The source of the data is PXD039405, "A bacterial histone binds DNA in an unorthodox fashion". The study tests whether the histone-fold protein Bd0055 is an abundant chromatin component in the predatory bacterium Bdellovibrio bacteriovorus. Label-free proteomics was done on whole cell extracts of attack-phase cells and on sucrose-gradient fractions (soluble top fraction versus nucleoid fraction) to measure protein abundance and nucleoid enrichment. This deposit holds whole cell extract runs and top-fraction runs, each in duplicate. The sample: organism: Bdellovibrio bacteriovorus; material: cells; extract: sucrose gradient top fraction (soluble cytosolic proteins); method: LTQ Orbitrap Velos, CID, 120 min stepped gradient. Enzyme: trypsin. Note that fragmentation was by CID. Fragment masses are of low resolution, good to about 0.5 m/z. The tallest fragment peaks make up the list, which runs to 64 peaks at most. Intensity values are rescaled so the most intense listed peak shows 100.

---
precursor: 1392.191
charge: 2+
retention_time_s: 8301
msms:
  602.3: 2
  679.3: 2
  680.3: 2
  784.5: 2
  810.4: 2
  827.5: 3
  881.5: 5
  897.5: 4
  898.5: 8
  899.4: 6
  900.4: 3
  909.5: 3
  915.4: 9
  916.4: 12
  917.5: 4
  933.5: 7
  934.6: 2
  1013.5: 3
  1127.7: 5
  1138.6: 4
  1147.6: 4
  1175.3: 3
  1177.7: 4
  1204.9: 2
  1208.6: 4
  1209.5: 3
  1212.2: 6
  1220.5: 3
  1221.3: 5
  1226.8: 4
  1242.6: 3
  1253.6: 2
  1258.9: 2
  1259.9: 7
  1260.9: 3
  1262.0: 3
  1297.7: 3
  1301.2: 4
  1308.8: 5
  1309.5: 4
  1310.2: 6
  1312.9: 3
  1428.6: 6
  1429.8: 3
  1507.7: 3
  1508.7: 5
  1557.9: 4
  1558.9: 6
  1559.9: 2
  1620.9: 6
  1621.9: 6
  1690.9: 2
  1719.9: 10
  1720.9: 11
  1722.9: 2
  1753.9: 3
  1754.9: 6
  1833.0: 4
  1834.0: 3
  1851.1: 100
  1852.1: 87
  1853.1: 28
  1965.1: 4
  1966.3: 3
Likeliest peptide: FASANQNSLPPVEWDFAHEGLEIVL
Match probability: 90%
Chemical formula: C128H187N31O39 | Share of listed intensity explained: 53% | Bonds covered: 5 of 24 | Neutral mass: 2782.367 Da | Residues the ladder does not order: F1-L9, P11-V12, E13-W14, D15-A17, H18-L25
What each peak is:
  1851.1 y16
  1852.1 y16 iso1
  916.4 b9-NH3
  915.4 b9-H2O
  933.5 b9
  1226.8 b12
  1833.0 y16-H2O
  1557.9 y13
  917.5 b9-NH3 iso1
  1208.6 b12-H2O
  1753.9 y15
  1834.0 y16-H2O iso1
  909.5 y8
  1242.6 y11
  1013.5 b10-NH3
  602.3 b6-NH3
  934.6 b9 iso1